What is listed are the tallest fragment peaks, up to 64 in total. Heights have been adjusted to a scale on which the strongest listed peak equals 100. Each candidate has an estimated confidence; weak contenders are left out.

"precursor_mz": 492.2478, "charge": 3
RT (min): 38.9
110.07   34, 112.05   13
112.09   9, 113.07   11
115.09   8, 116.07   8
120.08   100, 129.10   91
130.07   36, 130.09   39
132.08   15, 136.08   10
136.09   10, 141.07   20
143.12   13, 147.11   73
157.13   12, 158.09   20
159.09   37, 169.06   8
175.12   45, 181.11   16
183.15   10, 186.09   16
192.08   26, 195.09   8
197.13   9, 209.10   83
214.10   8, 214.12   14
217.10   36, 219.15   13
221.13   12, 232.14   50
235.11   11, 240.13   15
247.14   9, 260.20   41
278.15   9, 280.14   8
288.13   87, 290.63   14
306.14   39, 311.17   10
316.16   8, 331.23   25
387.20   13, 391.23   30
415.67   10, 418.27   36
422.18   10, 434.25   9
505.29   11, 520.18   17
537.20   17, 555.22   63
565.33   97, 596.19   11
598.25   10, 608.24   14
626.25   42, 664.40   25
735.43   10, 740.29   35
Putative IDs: {"AHGSSDANAVFSAIK": "confident"}
Modified residues: none; Formula: C63H99N19O22; Precursor mass error: +0.2 ppm; Share of listed intensity explained: 67%; Cleavages seen: 10 of 14; Protein match: Phosphate acyltransferase (plsX, A0A0B6AN80); Taxon: Priestia megaterium; Measured neutral mass: 1473.722 Da; Order not shown by the fragments: A1-H2, G3-D6
Identified fragments: 147.11 (y1+), 260.20 (y2+), 331.23 (y3+), 418.27 (y4+), 565.33 (y5+), 664.40 (y6+), 735.43 (y7+), 209.10 (b2+), 555.22 (b6+), 626.25 (b7+), 740.29 (b8+), 129.10 (y1-H2O+), 130.09 (y1-NH3+), 422.18 (b5-H2O+), 537.20 (b6-H2O+), 608.24 (b7-H2O+), 181.11 (a2+), 598.25 (a7+), 158.09 (int(AN-CO)), 186.09 (int(AN)), 195.09 (int(HG)), 217.10 (int(FS-H2O)), 219.15 (int(VF-CO)), 235.11 (int(FS)), 247.14 (int(VF)), 288.13 (int(FSA-H2O)), 306.14 (int(FSA)), 110.07 (immonium H), 120.08 (immonium F)

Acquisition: The sample analysed here came from Priestia megaterium NBRC 15308 = ATCC 14581. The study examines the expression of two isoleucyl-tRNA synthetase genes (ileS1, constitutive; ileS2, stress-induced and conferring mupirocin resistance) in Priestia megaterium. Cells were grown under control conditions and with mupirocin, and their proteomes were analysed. Sample details: strain: NBRC 15308 (ATCC 14581). Enzyme: trypsin. Mass spectrometer: Q Exactive.